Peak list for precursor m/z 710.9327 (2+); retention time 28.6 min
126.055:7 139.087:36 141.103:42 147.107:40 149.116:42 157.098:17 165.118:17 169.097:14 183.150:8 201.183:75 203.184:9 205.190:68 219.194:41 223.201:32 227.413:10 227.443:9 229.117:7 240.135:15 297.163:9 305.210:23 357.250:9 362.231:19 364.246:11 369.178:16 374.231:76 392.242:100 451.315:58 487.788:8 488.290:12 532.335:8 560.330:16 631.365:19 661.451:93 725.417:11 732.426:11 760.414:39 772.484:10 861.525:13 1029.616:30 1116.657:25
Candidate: [iTRAQ8plex]-SPAAEPLK[iTRAQ8plex]
Assignment confidence: 95%
Also possible: -
Chemical formula: C50[13C]14H109N15[15N]2O18
Calculated mass: 1419.8547 Da
Explained intensity: 39%
Bonds covered: 5 of 7
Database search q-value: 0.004
Cleavage: one end was not made by the enzyme
Residues whose order the peaks leave open: P2-A3, P6-L7
Identified fragments: internal PAA = 240.135, cleaved tag = 305.210, a1+ = 364.246, b1+ = 392.242, y1+ = 451.315, a3+ = 532.335, b3+ = 560.330, b4+ = 631.365, y3+ = 661.451, b5+ = 760.414, y4-H2O+ = 772.484, y5+ = 861.525, y7+ = 1029.616

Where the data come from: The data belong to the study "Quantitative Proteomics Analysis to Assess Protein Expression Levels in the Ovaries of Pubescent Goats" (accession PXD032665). The specimen is from Capra hircus. Experimental condition: strain: Anhui white goat; material: ovary; itraq mix: prepubertal and pubertal ovaries. Protease used: trypsin. Which instrument? Q Exactive HF.